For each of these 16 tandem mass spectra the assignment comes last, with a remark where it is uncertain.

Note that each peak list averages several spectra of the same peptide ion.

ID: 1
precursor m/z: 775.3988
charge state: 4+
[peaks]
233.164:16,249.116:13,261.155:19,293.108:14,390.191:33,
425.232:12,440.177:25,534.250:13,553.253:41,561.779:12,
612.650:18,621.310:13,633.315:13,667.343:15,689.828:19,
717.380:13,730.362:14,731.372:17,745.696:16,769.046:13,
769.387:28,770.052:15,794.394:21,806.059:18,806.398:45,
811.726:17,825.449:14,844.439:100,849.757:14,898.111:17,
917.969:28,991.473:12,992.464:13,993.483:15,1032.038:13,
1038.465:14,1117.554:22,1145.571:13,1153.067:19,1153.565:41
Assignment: LFEYLQAN(+0.98)GLNFPVIHHINFPETIDR
Confidence in the match: fair
Could also be: LFEYLQANGLN(+0.98)FPVIHHINFPETIDR (speculative)
Too few site-determining ions to place the modification firmly.
Identified fragments for the first candidate: 233.164 = a2, 261.155 = b2, 293.108 = int EY, 390.191 = b3, 440.177 = int FEY, 534.250 = int EYLQ, 553.253 = b4, 621.310 = y10^2+, 633.315 = y5, 689.828 = y11^2+, 730.362 = y6, 769.046 = y20^3+, 769.387 = y20^3+ M+1, 794.394 = b6, 811.726 = y21^3+, 844.439 = y14^2+, 917.969 = y15^2+, 991.473 = y8, 992.464 = y8 M+1, 993.483 = y8 M+2, 1117.554 = y19^2+, 1153.067 = y20^2+, 1153.565 = y20^2+ M+1

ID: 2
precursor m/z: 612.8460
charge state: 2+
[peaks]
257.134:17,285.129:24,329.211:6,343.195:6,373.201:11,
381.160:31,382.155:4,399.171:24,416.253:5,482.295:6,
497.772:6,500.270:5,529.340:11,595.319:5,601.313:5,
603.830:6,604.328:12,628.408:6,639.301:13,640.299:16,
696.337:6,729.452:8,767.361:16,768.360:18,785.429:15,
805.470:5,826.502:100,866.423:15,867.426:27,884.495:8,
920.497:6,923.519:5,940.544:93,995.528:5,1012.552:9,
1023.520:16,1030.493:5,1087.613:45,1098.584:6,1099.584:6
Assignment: HFNPTVLALGR
Confidence in the match: firm
Could also be: -
Elemental formula: C56H89N17O14
Explained intensity: 63%
Bond coverage: 7 of 10
Identified fragments: 257.134 = a2, 285.129 = b2, 381.160 = b3-H2O, 399.171 = b3, 416.253 = y4, 482.295 = int PTVLA, 529.340 = y5, 603.830 = precursor-H2O^2+, 604.328 = precursor-NH3^2+, 628.408 = y6, 696.337 = b6, 729.452 = y7, 826.502 = y8, 923.519 = y9-NH3, 940.544 = y9, 1087.613 = y10

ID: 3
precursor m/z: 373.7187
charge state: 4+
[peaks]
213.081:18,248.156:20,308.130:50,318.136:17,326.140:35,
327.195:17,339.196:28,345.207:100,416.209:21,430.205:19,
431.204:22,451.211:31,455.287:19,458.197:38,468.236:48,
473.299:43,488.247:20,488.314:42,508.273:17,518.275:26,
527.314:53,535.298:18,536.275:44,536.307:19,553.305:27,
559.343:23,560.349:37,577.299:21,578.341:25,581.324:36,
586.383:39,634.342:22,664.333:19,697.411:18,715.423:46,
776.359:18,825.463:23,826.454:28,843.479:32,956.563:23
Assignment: ITSHPLQELKPTK
Confidence in the match: firm
Could also be: -
Elemental formula: C67H114N18O20
Explained intensity: 60%
Bond coverage: 8 of 12
Identified fragments: 248.156 = y2, 308.130 = int TSH-H2O, 326.140 = int TSH, 327.195 = y3-H2O, 339.196 = int PLQ, 345.207 = y3, 455.287 = y4-H2O, 468.236 = int PLQE, 473.299 = y4, 508.273 = a5, 527.314 = y9^2+, 536.275 = b5, 581.324 = int PLQEL, 586.383 = y5, 697.411 = y6-H2O, 715.423 = y6, 825.463 = y7-H2O, 826.454 = y7-NH3, 843.479 = y7, 956.563 = y8

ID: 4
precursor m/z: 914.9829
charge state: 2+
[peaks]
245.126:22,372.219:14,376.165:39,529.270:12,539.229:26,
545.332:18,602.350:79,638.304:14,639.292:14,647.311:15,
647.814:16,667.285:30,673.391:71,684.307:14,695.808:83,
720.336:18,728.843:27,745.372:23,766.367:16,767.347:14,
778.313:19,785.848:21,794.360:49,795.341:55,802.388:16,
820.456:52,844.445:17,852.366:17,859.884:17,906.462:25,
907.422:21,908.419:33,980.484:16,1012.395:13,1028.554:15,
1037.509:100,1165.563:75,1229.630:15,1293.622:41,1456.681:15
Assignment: ILAC(+57.02)AASNIAVDNIVER
Confidence in the match: good
Could also be: -
Elemental formula: C77H133N23O26S
Explained intensity: 10%
Bond coverage: 6 of 16
Identified fragments: 529.270 = b5, 745.372 = y6, 766.367 = y14^2+, 844.445 = y7, 906.462 = precursor-NH3^2+, 1028.554 = y9, 1229.630 = y11

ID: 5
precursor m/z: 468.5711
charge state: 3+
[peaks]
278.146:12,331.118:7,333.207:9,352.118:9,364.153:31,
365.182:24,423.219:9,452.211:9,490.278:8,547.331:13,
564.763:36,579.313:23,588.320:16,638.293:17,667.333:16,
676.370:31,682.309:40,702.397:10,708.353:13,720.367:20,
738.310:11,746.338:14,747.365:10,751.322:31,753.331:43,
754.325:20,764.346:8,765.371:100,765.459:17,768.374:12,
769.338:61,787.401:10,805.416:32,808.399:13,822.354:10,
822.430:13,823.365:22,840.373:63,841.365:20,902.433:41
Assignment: KFPEHGETLSMK
Confidence in the match: firm
Could also be: -
Elemental formula: C62H98N16O19S
Explained intensity: 34%
Bond coverage: 8 of 11
Identified fragments: 278.146 = y2, 364.153 = int PEH, 365.182 = y3, 564.763 = y10^2+, 579.313 = y5, 638.293 = y11^2+, 708.353 = y6, 747.365 = y7-H2O, 765.371 = y7, 902.433 = y8

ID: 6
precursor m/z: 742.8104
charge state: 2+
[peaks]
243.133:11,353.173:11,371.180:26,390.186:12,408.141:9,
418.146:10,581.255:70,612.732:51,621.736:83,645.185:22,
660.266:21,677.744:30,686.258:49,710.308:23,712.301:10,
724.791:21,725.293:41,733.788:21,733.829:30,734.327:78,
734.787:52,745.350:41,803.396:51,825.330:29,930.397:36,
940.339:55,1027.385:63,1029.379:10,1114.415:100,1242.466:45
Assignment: IEQSSDDEGDFSR
Confidence in the match: firm
Could also be: -
Elemental formula: C59H89N17O28
Explained intensity: 63%
Bond coverage: 8 of 12
Identified fragments: 243.133 = b2, 353.173 = b3-H2O, 371.180 = b3, 418.146 = int QSSD, 581.255 = y5, 612.732 = y11-H2O^2+, 621.736 = y11^2+, 660.266 = b6, 677.744 = y12-NH3^2+, 686.258 = y12^2+, 710.308 = y6, 733.788 = precursor-H2O^2+, 825.330 = y7, 940.339 = y8, 1027.385 = y9, 1114.415 = y10, 1242.466 = y11

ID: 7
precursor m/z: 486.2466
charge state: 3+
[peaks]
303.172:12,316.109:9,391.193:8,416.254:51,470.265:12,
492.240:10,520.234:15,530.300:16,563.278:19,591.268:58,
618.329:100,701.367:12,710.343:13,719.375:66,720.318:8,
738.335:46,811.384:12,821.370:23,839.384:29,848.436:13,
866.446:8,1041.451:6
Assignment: KFDEAFTMALQR
Confidence in the match: firm
Could also be: -
Elemental formula: C65H101N17O19S
Explained intensity: 97%
Bond coverage: 7 of 11
Identified fragments: 303.172 = y2, 316.109 = int DEA, 391.193 = b3, 416.254 = y3, 470.265 = y4-NH3, 492.240 = a4, 520.234 = b4, 563.278 = a5, 591.268 = b5, 618.329 = y5, 701.367 = y6-H2O, 710.343 = a6, 719.375 = y6, 720.318 = b6-H2O, 738.335 = b6, 811.384 = a7, 821.370 = b7-H2O, 839.384 = b7, 848.436 = y7-H2O, 866.446 = y7, 1041.451 = b9

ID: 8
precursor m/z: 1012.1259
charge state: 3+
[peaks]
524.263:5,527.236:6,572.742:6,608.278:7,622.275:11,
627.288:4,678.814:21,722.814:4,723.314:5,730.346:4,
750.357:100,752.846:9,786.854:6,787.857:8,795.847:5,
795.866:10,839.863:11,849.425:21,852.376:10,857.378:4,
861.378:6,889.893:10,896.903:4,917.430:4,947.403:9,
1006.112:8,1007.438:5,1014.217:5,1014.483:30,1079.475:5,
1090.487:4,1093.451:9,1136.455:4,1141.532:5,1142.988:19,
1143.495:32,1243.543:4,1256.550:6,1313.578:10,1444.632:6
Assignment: LGHMSTTQC(+57.02)QVIFSMGDEYVPEYVDK
Confidence in the match: good
Could also be: -
Elemental formula: C132H200N32O44S3
Explained intensity: 77%
Bond coverage: 11 of 25
Identified fragments: 524.263 = y4, 572.742 = b10^2+, 622.275 = b11^2+, 627.288 = b6, 678.814 = b12^2+, 722.814 = y12^2+, 723.314 = y12^2+ M+1, 750.357 = y6, 786.854 = b14-H2O^2+, 795.866 = b14^2+, 839.863 = y14^2+, 849.425 = y7, 852.376 = b15-H2O^2+, 861.378 = b15^2+, 889.893 = b16^2+, 947.403 = b17^2+, 1006.112 = precursor-H2O^3+, 1093.451 = b19^2+, 1141.532 = y9, 1142.988 = b20^2+, 1143.495 = b20^2+ M+1, 1243.543 = b11, 1256.550 = y10, 1313.578 = y11, 1444.632 = y12

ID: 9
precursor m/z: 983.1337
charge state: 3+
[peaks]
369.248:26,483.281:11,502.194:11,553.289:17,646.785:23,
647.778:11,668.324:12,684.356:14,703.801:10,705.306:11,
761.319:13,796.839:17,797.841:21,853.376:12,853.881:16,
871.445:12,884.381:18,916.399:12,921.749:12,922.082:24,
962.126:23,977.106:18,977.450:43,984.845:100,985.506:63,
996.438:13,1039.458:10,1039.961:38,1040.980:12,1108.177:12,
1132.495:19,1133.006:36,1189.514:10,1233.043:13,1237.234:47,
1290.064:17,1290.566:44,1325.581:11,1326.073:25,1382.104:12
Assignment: IAIANSNWSDAVLWNPHLQM(+15.99)EAC(+57.02)YK
Confidence in the match: good
Could also be: -
Elemental formula: C131H195N35O39S2
Explained intensity: 52%
Bond coverage: 11 of 24
Identified fragments: 369.248 = b4, 483.281 = b5, 502.194 = int NSNW, 553.289 = b6-NH3, 646.785 = y10^2+, 684.356 = b7, 703.801 = y11^2+, 796.839 = y12^2+, 853.376 = y13^2+, 853.881 = y13^2+ M+1, 921.749 = y23^3+, 922.082 = y23^3+ M+1, 977.106 = precursor-H2O^3+, 977.450 = precursor-NH3^3+, 1039.458 = y17^2+, 1132.495 = y18^2+, 1133.006 = y18^2+ M+1, 1189.514 = y19^2+, 1233.043 = y20^2+, 1290.064 = y21^2+, 1290.566 = y21^2+ M+1, 1325.581 = y22^2+, 1326.073 = y22^2+ M+1, 1382.104 = y23^2+

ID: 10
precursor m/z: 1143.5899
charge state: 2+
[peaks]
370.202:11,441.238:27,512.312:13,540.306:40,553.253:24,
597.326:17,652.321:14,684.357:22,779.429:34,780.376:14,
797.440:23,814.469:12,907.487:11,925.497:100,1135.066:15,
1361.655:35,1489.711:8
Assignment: GVAAAAVGSLQPGAENLQVQDYK
Confidence in the match: good
Could also be: -
Elemental formula: C99H160N28O34
Explained intensity: 97%
Bond coverage: 10 of 22
Identified fragments: 370.202 = b5, 441.238 = b6, 512.312 = a7, 540.306 = b7, 553.253 = y4, 597.326 = b8, 652.321 = y5, 684.357 = b9, 779.429 = b10-H2O, 780.376 = y6, 797.440 = b10, 907.487 = b11-H2O, 925.497 = b11, 1135.066 = precursor-NH3^2+, 1361.655 = y12, 1489.711 = y13

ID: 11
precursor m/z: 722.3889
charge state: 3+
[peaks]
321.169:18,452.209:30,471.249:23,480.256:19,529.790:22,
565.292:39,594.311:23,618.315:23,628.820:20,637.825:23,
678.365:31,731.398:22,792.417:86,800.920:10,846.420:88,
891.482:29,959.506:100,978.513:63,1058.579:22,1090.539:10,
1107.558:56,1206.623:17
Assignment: KNEVFLDIVESVNLLMSSK
Confidence in the match: firm
Could also be: -
Elemental formula: C96H161N23O31S
Explained intensity: 95%
Bond coverage: 12 of 18
Identified fragments: 321.169 = y3, 452.209 = y4, 471.249 = b4, 480.256 = b8^2+, 529.790 = b9^2+, 565.292 = y5, 594.311 = b10^2+, 618.315 = b5, 628.820 = b11-H2O^2+, 637.825 = b11^2+, 731.398 = b6, 792.417 = y7, 800.920 = b14^2+, 846.420 = b7, 891.482 = y8, 959.506 = b8, 978.513 = y9, 1058.579 = b9, 1107.558 = y10, 1206.623 = y11

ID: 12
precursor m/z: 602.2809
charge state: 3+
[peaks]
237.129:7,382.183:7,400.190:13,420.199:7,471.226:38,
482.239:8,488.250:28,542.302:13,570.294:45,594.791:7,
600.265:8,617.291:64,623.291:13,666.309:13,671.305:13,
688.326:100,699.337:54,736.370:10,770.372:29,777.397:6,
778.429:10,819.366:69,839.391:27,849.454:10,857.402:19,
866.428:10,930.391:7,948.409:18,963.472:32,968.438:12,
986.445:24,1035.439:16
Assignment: HVYAVEASEMAENAQR
Confidence in the match: firm
Could also be: -
Elemental formula: C75H117N23O27S
Explained intensity: 84%
Bond coverage: 11 of 15
Identified fragments: 237.129 = b2, 382.183 = b3-H2O, 400.190 = b3, 420.199 = b8-H2O^2+, 471.226 = b4, 488.250 = y4, 542.302 = a5, 570.294 = b5, 600.265 = y5-NH3, 617.291 = y5, 671.305 = y6-NH3, 688.326 = y6, 699.337 = b6, 770.372 = b7, 819.366 = y7, 839.391 = b8-H2O, 857.402 = b8, 930.391 = y8-H2O, 948.409 = y8, 968.438 = b9-H2O, 986.445 = b9, 1035.439 = y9

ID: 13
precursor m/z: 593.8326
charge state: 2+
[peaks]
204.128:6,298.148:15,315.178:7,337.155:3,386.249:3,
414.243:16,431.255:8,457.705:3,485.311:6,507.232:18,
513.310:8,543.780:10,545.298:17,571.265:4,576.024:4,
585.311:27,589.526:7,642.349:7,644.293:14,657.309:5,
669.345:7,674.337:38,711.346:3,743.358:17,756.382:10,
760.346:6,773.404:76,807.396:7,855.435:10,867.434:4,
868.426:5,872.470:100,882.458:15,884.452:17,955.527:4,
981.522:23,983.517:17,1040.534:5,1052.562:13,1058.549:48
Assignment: KWVVENQVGK
Confidence in the match: firm
Could also be: -
Elemental formula: C54H87N15O15
Explained intensity: 74%
Bond coverage: 9 of 9
Identified fragments: 204.128 = y2, 298.148 = b2-NH3, 315.178 = b2, 386.249 = a3, 414.243 = b3, 431.255 = y4, 485.311 = a4, 513.310 = b4, 545.298 = y5, 585.311 = precursor-NH3^2+, 642.349 = b5, 657.309 = y6-NH3, 674.337 = y6, 756.382 = b6, 773.404 = y7, 855.435 = y8-NH3, 867.434 = b7-NH3, 872.470 = y8, 884.452 = b7, 955.527 = a8, 983.517 = b8, 1040.534 = b9, 1058.549 = y9

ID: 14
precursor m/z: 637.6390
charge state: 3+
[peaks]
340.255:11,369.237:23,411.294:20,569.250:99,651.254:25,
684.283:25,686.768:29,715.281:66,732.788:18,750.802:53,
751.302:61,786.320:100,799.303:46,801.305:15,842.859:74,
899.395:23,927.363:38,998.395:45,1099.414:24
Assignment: ILLAAGADSTAQDDPHC(+57.02)R
Confidence in the match: firm
Could also be: -
Elemental formula: C78H127N25O29S
Explained intensity: 90%
Bond coverage: 12 of 17
Identified fragments: 340.255 = b3, 411.294 = b4, 569.250 = y4, 651.254 = y11^2+, 684.283 = y5, 686.768 = y12^2+, 715.281 = y13^2+, 750.802 = y14^2+, 751.302 = y14^2+ M+1, 786.320 = y15^2+, 799.303 = y6, 842.859 = y16^2+, 899.395 = y17^2+, 927.363 = y7, 998.395 = y8

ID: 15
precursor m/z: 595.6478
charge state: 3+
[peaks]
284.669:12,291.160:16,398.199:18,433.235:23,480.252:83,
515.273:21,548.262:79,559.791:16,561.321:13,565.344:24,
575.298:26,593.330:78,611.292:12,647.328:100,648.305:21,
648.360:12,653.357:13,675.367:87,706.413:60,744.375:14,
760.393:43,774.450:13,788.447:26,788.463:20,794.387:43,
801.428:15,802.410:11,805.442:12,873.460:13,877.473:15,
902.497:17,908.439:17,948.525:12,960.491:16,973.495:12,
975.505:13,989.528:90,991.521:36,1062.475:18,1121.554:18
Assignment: HTQLLINGNFVDAASGK
Confidence in the match: firm
Could also be: -
Elemental formula: C78H125N23O25
Explained intensity: 52%
Bond coverage: 9 of 16
Identified fragments: 291.160 = y3, 433.235 = y5, 480.252 = b4, 548.262 = y6, 565.344 = a5, 593.330 = b5, 647.328 = y7, 706.413 = b6, 794.387 = y8, 877.473 = b8, 908.439 = y9, 973.495 = b9-H2O, 991.521 = b9, 1062.475 = y11-NH3, 1121.554 = b10-NH3

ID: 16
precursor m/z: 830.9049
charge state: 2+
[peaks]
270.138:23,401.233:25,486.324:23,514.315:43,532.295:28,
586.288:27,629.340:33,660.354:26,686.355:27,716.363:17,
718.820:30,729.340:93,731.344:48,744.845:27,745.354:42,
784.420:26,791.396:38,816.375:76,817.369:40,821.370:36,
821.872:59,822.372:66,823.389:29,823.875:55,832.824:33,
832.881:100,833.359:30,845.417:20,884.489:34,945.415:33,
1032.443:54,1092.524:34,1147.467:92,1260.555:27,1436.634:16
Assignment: ISSLLDSESPENNAGK
Confidence in the match: good
Could also be: -
Elemental formula: C68H113N19O29
Explained intensity: 46%
Bond coverage: 6 of 15
Identified fragments: 270.138 = b3-H2O, 401.233 = b4, 486.324 = a5, 514.315 = b5, 629.340 = b6, 729.340 = y7, 816.375 = y8, 817.369 = y8 M+1, 822.372 = precursor-NH3^2+, 845.417 = b8, 945.415 = y9, 1032.443 = y10, 1147.467 = y11, 1260.555 = y12

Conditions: Organism(s): Zea mays. Peptide fragmentation: CID.